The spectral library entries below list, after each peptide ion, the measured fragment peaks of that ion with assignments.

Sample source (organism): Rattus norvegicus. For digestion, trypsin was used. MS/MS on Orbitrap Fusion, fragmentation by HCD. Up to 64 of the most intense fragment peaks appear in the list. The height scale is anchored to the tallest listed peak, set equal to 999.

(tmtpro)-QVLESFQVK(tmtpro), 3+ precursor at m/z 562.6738
> Peak: 120.081 / 690 "imm(F)"
> Peak: 165.102 / 64
> Peak: 173.499 / 85
> Peak: 175.119 / 61
> Peak: 181.061 / 35
> Peak: 182.129 / 27
> Peak: 183.113 / 105
> Peak: 189.102 / 21
> Peak: 199.071 / 67
> Peak: 200.139 / 31
> Peak: 207.113 / 206 "internal SF-CO"
> Peak: 226.163 / 25 "y1 2+"
> Peak: 230.170 / 83
> Peak: 232.177 / 31
> Peak: 233.180 / 46
> Peak: 235.108 / 45 "internal SF"
> Peak: 243.134 / 59 "internal LE"
> Peak: 266.674 / 26
> Peak: 276.134 / 102 "internal FQ"
> Peak: 300.134 / 28
> Peak: 305.214 / 142 "tag ion"
> Peak: 312.155 / 51
> Peak: 319.701 / 40
> Peak: 322.241 / 24
> Peak: 323.216 / 95
> Peak: 323.225 / 34
> Peak: 330.722 / 106
> Peak: 363.166 / 30 "internal SFQ"
> Peak: 387.737 / 35
> Peak: 388.287 / 42
> Peak: 405.278 / 55 "a1"
> Peak: 420.241 / 39
> Peak: 422.248 / 27
> Peak: 431.254 / 22
> Peak: 432.271 / 22
> Peak: 433.273 / 520 "b1"
> Peak: 450.317 / 38
> Peak: 451.320 / 945 "y1"
> Peak: 461.304 / 61
> Peak: 501.336 / 24
> Peak: 504.346 / 90 "a2"
> Peak: 531.338 / 36
> Peak: 532.341 / 999 "b2"
> Peak: 533.325 / 51
> Peak: 550.388 / 535 "y2"
> Peak: 617.430 / 32 "a3"
> Peak: 629.394 / 29
> Peak: 645.425 / 437 "b3"
> Peak: 660.435 / 36 "y3-H2O"
> Peak: 661.420 / 183 "y3-NH3"
> Peak: 678.447 / 137 "y3"
> Peak: 695.303 / 21
> Peak: 700.430 / 22
> Peak: 746.437 / 21
> Peak: 746.474 / 34 "a4"
> Peak: 774.468 / 271 "b4"
> Peak: 790.478 / 20
> Peak: 833.504 / 40 "a5"
> Peak: 843.489 / 280 "b5-H2O"
> Peak: 861.500 / 227 "b5"
> Peak: 912.548 / 20 "y5"
> Peak: 980.573 / 23 "a6"
> Peak: 990.557 / 54 "b6-H2O"
> Peak: 1008.568 / 23 "b6"
Confidence in the match: confident

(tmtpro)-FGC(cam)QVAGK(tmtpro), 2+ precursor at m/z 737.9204
> Peak: 138.055 / 68
> Peak: 173.150 / 85
> Peak: 173.497 / 179
> Peak: 173.502 / 255
> Peak: 175.119 / 174
> Peak: 179.170 / 70
> Peak: 230.170 / 713
> Peak: 232.177 / 218
> Peak: 233.180 / 408
> Peak: 248.194 / 106
> Peak: 305.214 / 779 "tag ion"
> Peak: 323.225 / 119
> Peak: 346.118 / 123 "internal GC(cam)Q"
> Peak: 366.141 / 68
> Peak: 388.288 / 204
> Peak: 406.262 / 117
> Peak: 419.257 / 122
> Peak: 420.242 / 84
> Peak: 424.288 / 402 "a1"
> Peak: 451.320 / 851 "y1"
> Peak: 452.283 / 765 "b1"
> Peak: 508.341 / 893 "y2"
> Peak: 509.304 / 207 "b2"
> Peak: 548.373 / 252
> Peak: 578.326 / 87
> Peak: 579.379 / 999 "y3"
> Peak: 605.336 / 102
> Peak: 614.381 / 80
> Peak: 617.357 / 87
> Peak: 633.354 / 66
> Peak: 641.340 / 211 "a3"
> Peak: 649.311 / 157
> Peak: 669.335 / 304 "b3"
> Peak: 678.447 / 284 "y4"
> Peak: 686.361 / 135
> Peak: 688.430 / 80
> Peak: 701.415 / 84
> Peak: 704.389 / 117
> Peak: 706.386 / 80
> Peak: 728.914 / 87 "prec-H2O 2+"
> Peak: 748.379 / 103
> Peak: 768.399 / 90
> Peak: 769.398 / 247 "a4"
> Peak: 789.480 / 86 "y5-NH3"
> Peak: 797.393 / 903 "b4"
> Peak: 806.505 / 137 "y5"
> Peak: 819.417 / 139
> Peak: 863.419 / 75
> Peak: 868.467 / 273 "a5"
> Peak: 896.461 / 722 "b5"
> Peak: 939.503 / 71 "a6"
> Peak: 966.538 / 68 "y6"
> Peak: 967.499 / 468 "b6"
> Peak: 1023.557 / 376 "y7"
> Peak: 1024.519 / 155 "b7"
> Peak: 1042.530 / 105
> Peak: 1170.623 / 119
> Peak: 1242.661 / 72
> Peak: 1245.670 / 124
> Peak: 1296.671 / 63
> Peak: 1313.694 / 427
> Peak: 1314.696 / 996
> Peak: 1317.707 / 549
> Peak: 1319.714 / 667
Confidence in the match: confident

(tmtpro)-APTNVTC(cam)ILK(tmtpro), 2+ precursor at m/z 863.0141
> Peak: 120.081 / 43
> Peak: 169.134 / 43
> Peak: 173.497 / 123
> Peak: 173.502 / 142
> Peak: 175.119 / 115
> Peak: 179.170 / 40
> Peak: 198.076 / 56
> Peak: 199.108 / 35 "internal PT"
> Peak: 230.170 / 290
> Peak: 232.177 / 92
> Peak: 233.180 / 93
> Peak: 248.194 / 69
> Peak: 269.113 / 65
> Peak: 276.166 / 42
> Peak: 276.216 / 50
> Peak: 295.140 / 59 "internal PTN-H2O"
> Peak: 304.230 / 33
> Peak: 305.214 / 454 "tag ion"
> Peak: 313.150 / 81 "internal PTN"
> Peak: 323.225 / 105
> Peak: 347.253 / 34
> Peak: 348.256 / 501 "a1"
> Peak: 375.170 / 31 "internal TC(cam)I"
> Peak: 376.251 / 999 "b1"
> Peak: 384.224 / 79
> Peak: 388.288 / 128
> Peak: 404.282 / 41
> Peak: 406.262 / 32
> Peak: 412.219 / 123 "internal PTNV"
> Peak: 418.299 / 48
> Peak: 420.242 / 36
> Peak: 424.219 / 33
> Peak: 451.320 / 675 "y1"
> Peak: 461.303 / 40
> Peak: 546.357 / 42 "a3"
> Peak: 561.300 / 33
> Peak: 564.403 / 349 "y2"
> Peak: 574.352 / 57 "b3"
> Peak: 606.375 / 33
> Peak: 646.411 / 32
> Peak: 673.296 / 53 "internal PTNVTC(cam)"
> Peak: 677.488 / 132 "y3"
> Peak: 688.395 / 183 "b4"
> Peak: 743.403 / 37
> Peak: 759.467 / 48 "a5"
> Peak: 787.463 / 179 "b5"
> Peak: 837.518 / 122 "y4"
> Peak: 855.003 / 34
> Peak: 888.511 / 68 "b6"
> Peak: 889.639 / 32
> Peak: 938.566 / 237 "y5"
> Peak: 957.534 / 111
> Peak: 1037.631 / 46 "y6"
> Peak: 1048.542 / 103 "b7"
> Peak: 1070.620 / 32
> Peak: 1151.680 / 35 "y7"
> Peak: 1161.622 / 89 "b8"
> Peak: 1274.707 / 66 "b9"
> Peak: 1332.749 / 39 "y9-NH3"
> Peak: 1349.777 / 209 "y9"
> Peak: 1564.889 / 95
> Peak: 1567.891 / 81
> Peak: 1568.899 / 85
> Peak: 1569.905 / 104
Confidence in the match: confident

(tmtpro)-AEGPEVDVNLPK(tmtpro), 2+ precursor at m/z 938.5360
> Peak: 173.501 / 112
> Peak: 175.119 / 26
> Peak: 179.170 / 13
> Peak: 226.119 / 17
> Peak: 227.103 / 31 "internal PE"
> Peak: 230.170 / 154
> Peak: 232.177 / 35
> Peak: 233.180 / 68
> Peak: 248.194 / 16
> Peak: 284.124 / 27 "internal EGP"
> Peak: 305.214 / 159 "tag ion"
> Peak: 319.210 / 26
> Peak: 322.155 / 14
> Peak: 323.225 / 17
> Peak: 326.171 / 21 "internal PEV"
> Peak: 329.145 / 14 "internal DVN"
> Peak: 348.256 / 79 "a1"
> Peak: 376.230 / 13
> Peak: 376.252 / 231 "b1"
> Peak: 388.288 / 57
> Peak: 394.709 / 21
> Peak: 395.156 / 24
> Peak: 441.198 / 33 "internal PEVD"
> Peak: 444.243 / 19
> Peak: 451.320 / 121 "y1"
> Peak: 472.183 / 17
> Peak: 477.299 / 39 "a2"
> Peak: 494.224 / 19
> Peak: 498.219 / 17
> Peak: 504.292 / 13
> Peak: 505.294 / 205 "b2"
> Peak: 547.370 / 29
> Peak: 548.373 / 999 "y2"
> Peak: 562.315 / 147 "b3"
> Peak: 609.252 / 16
> Peak: 627.263 / 21
> Peak: 661.457 / 115 "y3"
> Peak: 671.440 / 15
> Peak: 758.472 / 16 "y4-NH3"
> Peak: 760.417 / 31 "a5"
> Peak: 775.499 / 82 "y4"
> Peak: 788.411 / 161 "b5"
> Peak: 859.484 / 37 "a6"
> Peak: 874.568 / 78 "y5"
> Peak: 887.479 / 91 "b6"
> Peak: 929.532 / 27 "prec-H2O 2+"
> Peak: 930.025 / 42 "prec-NH3 2+"
> Peak: 966.490 / 13
> Peak: 989.596 / 49 "y6"
> Peak: 1002.506 / 280 "b7"
> Peak: 1088.663 / 21 "y7"
> Peak: 1101.575 / 79 "b8"
> Peak: 1187.624 / 30 "a9"
> Peak: 1197.607 / 17 "b9-H2O"
> Peak: 1215.617 / 186 "b9"
> Peak: 1300.708 / 29 "a10"
> Peak: 1314.763 / 22 "y9"
> Peak: 1328.701 / 135 "b10"
> Peak: 1371.781 / 23 "y10"
> Peak: 1571.852 / 13
> Peak: 1698.919 / 13
> Peak: 1714.924 / 15
> Peak: 1715.931 / 33
> Peak: 1720.948 / 34
Confidence in the match: confident

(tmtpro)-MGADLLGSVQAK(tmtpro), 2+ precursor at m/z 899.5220
> Peak: 173.501 / 94
> Peak: 179.170 / 47
> Peak: 230.170 / 473
> Peak: 232.177 / 94
> Peak: 233.180 / 193
> Peak: 244.093 / 34 "internal GAD"
> Peak: 248.193 / 51
> Peak: 305.214 / 444 "tag ion"
> Peak: 323.225 / 103
> Peak: 329.182 / 30
> Peak: 343.183 / 37
> Peak: 348.256 / 42
> Peak: 371.694 / 213
> Peak: 376.251 / 73
> Peak: 388.288 / 103
> Peak: 408.260 / 150 "a1"
> Peak: 414.238 / 115
> Peak: 418.298 / 100
> Peak: 428.235 / 92
> Peak: 436.255 / 414 "b1"
> Peak: 451.320 / 731 "y1"
> Peak: 482.297 / 110
> Peak: 493.276 / 163 "b2"
> Peak: 509.767 / 59
> Peak: 522.357 / 463 "y2"
> Peak: 536.319 / 88 "a3"
> Peak: 545.286 / 81
> Peak: 564.313 / 197 "b3"
> Peak: 623.368 / 32
> Peak: 628.336 / 35
> Peak: 632.404 / 51 "y3-H2O"
> Peak: 633.389 / 127 "y3-NH3"
> Peak: 650.415 / 416 "y3"
> Peak: 679.340 / 999 "b4"
> Peak: 710.400 / 41
> Peak: 749.484 / 150 "y4"
> Peak: 764.430 / 79 "a5"
> Peak: 792.424 / 513 "b5"
> Peak: 836.516 / 134 "y5"
> Peak: 868.470 / 56
> Peak: 877.513 / 63 "a6"
> Peak: 890.518 / 53 "prec-H2O 2+"
> Peak: 893.537 / 414 "y6"
> Peak: 905.508 / 394 "b6"
> Peak: 962.530 / 136 "b7"
> Peak: 1006.621 / 153 "y7"
> Peak: 1021.568 / 43 "a8"
> Peak: 1031.551 / 127 "b8-H2O"
> Peak: 1049.562 / 222 "b8"
> Peak: 1119.706 / 154 "y8"
> Peak: 1120.635 / 31 "a9"
> Peak: 1130.620 / 146 "b9-H2O"
> Peak: 1148.631 / 81 "b9"
> Peak: 1202.649 / 36
> Peak: 1234.738 / 36 "y9"
> Peak: 1276.689 / 148 "b10"
> Peak: 1347.726 / 74 "b11"
> Peak: 1362.791 / 73 "y11"
> Peak: 1493.834 / 44
> Peak: 1636.902 / 75
> Peak: 1637.902 / 183
> Peak: 1640.914 / 75
> Peak: 1641.919 / 118
> Peak: 1642.921 / 166
Confidence in the match: confident